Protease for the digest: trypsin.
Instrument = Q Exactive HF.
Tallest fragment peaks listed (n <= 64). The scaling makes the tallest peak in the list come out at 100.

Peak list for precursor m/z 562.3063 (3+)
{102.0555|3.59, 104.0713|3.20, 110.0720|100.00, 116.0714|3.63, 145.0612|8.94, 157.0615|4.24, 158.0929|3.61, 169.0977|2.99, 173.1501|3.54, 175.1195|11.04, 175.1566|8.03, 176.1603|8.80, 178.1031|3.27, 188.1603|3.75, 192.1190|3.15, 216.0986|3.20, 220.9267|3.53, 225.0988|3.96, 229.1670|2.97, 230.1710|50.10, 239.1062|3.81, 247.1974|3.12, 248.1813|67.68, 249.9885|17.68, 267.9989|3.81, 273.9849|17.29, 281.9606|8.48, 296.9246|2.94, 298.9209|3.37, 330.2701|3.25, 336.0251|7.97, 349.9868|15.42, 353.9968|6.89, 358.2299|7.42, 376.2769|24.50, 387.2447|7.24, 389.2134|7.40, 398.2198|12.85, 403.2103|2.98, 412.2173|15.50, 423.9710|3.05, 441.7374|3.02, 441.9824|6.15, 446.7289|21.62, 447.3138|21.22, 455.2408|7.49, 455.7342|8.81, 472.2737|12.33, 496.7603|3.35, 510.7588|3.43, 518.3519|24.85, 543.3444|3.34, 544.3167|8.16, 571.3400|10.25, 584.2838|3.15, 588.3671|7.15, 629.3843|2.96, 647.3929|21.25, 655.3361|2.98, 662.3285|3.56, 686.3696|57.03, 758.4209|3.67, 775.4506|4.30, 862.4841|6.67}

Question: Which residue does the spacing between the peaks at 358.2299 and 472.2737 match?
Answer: A gap of 114.0438 fits asparagine (N), residue mass 114.0429.

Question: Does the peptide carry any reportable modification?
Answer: Yes, this peptide has a TMT 6/10/11-plex tag on the N-terminus and a TMT 6/10/11-plex tag on K11.

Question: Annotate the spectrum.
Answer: immonium E 102.0555; immonium H 110.0720; internal SQ 216.0986; internal HS 225.0988; tag ion 230.1710; b1 358.2299; y1 376.2769; b5-H2O(2+) 403.2103; b5(2+) 412.2173; b6-H2O(2+) 446.7289; y2 447.3138; b2-NH3 455.2408; b6(2+) 455.7342; b2 472.2737; b7-H2O(2+) 510.7588; y3 518.3519; a3 543.3444; b3 571.3400; b8(2+) 584.2838; y4-H2O 629.3843; y4 647.3929; y10-H2O(2+) 655.3361; b4 686.3696; y5-NH3 758.4209; y5 775.4506; y6 862.4841

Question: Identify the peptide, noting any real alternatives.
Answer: [+229.1629]-QNVDHSQEAAK[+229.1629] (99%)

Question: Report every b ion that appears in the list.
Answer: b1, b2, b3, b4, b5, b6 and b8.

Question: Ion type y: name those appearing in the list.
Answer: y1, y2, y3, y4, y5 and y6.